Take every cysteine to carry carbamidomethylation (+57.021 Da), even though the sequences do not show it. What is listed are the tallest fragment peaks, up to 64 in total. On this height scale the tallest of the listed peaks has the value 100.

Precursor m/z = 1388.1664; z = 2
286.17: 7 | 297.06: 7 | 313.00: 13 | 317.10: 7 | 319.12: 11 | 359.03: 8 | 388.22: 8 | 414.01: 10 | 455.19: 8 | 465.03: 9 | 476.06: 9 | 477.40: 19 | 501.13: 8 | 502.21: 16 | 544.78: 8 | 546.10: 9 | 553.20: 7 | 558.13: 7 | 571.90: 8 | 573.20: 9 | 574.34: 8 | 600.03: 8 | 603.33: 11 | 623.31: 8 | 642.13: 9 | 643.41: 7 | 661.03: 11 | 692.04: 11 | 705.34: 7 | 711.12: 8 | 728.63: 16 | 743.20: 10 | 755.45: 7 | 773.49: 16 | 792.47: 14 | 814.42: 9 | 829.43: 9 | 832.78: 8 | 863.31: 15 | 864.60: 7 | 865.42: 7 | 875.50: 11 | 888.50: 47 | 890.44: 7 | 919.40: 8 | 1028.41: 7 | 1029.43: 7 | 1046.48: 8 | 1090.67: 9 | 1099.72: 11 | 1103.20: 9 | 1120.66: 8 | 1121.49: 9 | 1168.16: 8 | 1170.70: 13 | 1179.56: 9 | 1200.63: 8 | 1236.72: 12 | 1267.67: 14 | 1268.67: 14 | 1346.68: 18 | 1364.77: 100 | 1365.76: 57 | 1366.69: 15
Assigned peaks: y3 319.12; y5 477.40; y7 705.34; y8 792.47; y9 863.31; y12 1170.70; y13 1267.67; y13 isotope 1268.67; y14-H2O 1346.68; y14 1364.77; y14 isotope 1365.76
Hits:
* VSSSSGSTAFSSAAALPPGSYASLDGTATK [good]
Protein: Cytoplasmic linker associated protein 1 (Clasp1, F1LNQ9); Precursor neutral mass: 2774.318 Da; Residues whose order the peaks leave open: V1-L16, G19-Y21, L24-D25, G26-T27, A28-K30

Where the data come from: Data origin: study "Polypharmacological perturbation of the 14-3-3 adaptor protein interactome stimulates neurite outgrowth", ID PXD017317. The sample was taken from Rattus norvegicus. Sample conditions: material: cortical neuron lysate; time: 7 days in vitro; extract: GST-14-3-3 epsilon pull-down. Protease: trypsin. MS/MS acquired on Orbitrap Fusion. Fragment tolerance: 0.5 m/z.